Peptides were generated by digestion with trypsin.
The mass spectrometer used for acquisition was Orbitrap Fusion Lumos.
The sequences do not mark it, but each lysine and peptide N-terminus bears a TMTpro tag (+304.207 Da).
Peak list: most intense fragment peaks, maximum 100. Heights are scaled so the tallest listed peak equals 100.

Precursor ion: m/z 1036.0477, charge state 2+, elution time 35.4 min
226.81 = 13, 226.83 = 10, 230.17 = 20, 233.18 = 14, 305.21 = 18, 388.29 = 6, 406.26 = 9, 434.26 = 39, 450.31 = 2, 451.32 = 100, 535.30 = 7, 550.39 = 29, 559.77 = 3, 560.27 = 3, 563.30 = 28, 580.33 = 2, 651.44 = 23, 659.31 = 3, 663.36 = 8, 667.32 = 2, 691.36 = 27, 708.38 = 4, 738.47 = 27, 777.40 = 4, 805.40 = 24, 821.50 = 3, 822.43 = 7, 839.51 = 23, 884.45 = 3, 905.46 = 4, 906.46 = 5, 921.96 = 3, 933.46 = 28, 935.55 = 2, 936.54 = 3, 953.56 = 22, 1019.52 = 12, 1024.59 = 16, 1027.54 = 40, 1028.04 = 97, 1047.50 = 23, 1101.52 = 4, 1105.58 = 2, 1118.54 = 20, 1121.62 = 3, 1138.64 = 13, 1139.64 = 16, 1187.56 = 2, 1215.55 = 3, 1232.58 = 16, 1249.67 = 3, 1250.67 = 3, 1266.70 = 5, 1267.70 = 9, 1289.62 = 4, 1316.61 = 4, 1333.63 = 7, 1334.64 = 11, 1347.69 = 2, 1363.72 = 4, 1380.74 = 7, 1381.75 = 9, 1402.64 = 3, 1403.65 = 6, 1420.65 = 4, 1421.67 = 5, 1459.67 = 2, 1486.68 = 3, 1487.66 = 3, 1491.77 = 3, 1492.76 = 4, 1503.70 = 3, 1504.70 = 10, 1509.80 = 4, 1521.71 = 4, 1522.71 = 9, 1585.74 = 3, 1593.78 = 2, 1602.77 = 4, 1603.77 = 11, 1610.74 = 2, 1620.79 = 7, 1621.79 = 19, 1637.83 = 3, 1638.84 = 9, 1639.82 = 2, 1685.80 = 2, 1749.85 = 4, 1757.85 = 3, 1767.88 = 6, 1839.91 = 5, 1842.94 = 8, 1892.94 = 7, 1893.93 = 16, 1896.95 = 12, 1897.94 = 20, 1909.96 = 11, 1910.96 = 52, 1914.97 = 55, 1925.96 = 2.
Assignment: EEQNQNANTSTVK [99%]
Mods: only the fixed ones | Share of listed intensity explained: 65% | Bond coverage: 12 of 12 | Species: Bdellovibrio bacteriovorus | Observed mass: 2070.081 Da | Stretches of unproven order: none
Annotation:
451.32  y1
550.39  y2
651.44  y3
738.47  y4
839.51  y5
953.56  y6
1024.59  y7
1138.64  y8
1266.70  y9
1380.74  y10
1637.83  y12
434.26  b1
563.30  b2
691.36  b3
805.40  b4
933.46  b5
1047.50  b6
1118.54  b7
1232.58  b8
1333.63  b9
1420.65  b10
1521.71  b11
1620.79  b12
821.50  y5-H2O
935.55  y6-H2O
1121.62  y8-NH3
1249.67  y9-NH3
1363.72  y10-NH3
1491.77  y11-NH3
1101.52  b7-NH3
1215.55  b8-NH3
1316.61  b9-NH3
1402.64  b10-H2O
1503.70  b11-H2O
1602.77  b12-H2O
406.26  a1
535.30  a2
663.36  a3
777.40  a4
905.46  a5
1027.54  parent-NH3 2+
305.21  intact tag
906.46  a5 isotope
1028.04  parent-NH3 2+ isotope
1139.64  y8 isotope
1250.67  y9-NH3 isotope
1334.64  b9 isotope
1381.75  y10 isotope
1403.65  b10-H2O isotope
1421.67  b10 isotope